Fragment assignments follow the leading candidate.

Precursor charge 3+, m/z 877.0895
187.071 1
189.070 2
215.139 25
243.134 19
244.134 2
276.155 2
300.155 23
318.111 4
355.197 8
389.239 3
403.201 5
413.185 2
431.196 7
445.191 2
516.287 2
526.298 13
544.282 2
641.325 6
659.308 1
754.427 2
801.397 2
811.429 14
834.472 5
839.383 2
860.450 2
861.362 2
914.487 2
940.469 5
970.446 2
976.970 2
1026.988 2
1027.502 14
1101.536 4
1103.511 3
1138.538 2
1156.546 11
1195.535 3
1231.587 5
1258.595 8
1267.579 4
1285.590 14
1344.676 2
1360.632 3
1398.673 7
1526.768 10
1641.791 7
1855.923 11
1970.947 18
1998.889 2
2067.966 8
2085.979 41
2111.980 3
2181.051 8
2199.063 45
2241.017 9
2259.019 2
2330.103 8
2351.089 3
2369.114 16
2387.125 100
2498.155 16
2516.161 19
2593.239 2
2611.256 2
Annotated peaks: y2 +EK (276.155); y3 +L (389.239); y4 +H (526.298); y5 +D (641.325); y7 +GI (811.429); y8 +E (940.469); y9 +S (1027.502); y10 +E (1156.546); y11 +E (1285.590); y12 +I (1398.673); y13 +K (1526.768); y14 +D (1641.791); y16 +TL (1855.923); y17 +D (1970.947); y18 +D (2085.979); y19 +L (2199.063); y20 +M (2330.103); y21 +G (2387.125); y22 +E (2516.161); y22^2+ (1258.595); b2 +IE (243.134); b3 +G (300.155); b4 +M (431.196); b5 +L (544.282); b6 +D (659.308); b11 (1231.587); b12 +I (1344.676); b20 (2241.017); y10-H2O (1138.538); y11-H2O (1267.579); y17-H2O^2+ (976.970); y18-H2O (2067.966); y19-H2O (2181.051); y21-H2O (2369.114); y22-H2O (2498.155); b4-H2O (413.185); b9-H2O (970.446); a2 (215.139); a4 (403.201); a5 (516.287); int. EG (187.071); int. GM (189.070); int. EGM (318.111); int. LDDT (445.191)
Sequence: IEGMLDDTLDKIEESEGIDHLEK (very strong, 99%)
Formula: C111H181N27O44S; Share of listed intensity explained: 91%; Bond coverage: 19 of 22; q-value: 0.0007; Protein match: Importin subunit alpha (NEMVEDRAFT_v1g195115, A7T055); Residues: 444-466; Neutral mass: 2628.247 Da; Stretches of unproven order: T8-L9, G17-I18, E22-K23

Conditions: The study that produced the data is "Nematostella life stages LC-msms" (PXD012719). Sample: Nematostella vectensis. Enzyme: trypsin. Recorded on Q Exactive. Multiply charged fragments may be listed at their singly charged m/z, since the data were charge-deconvoluted.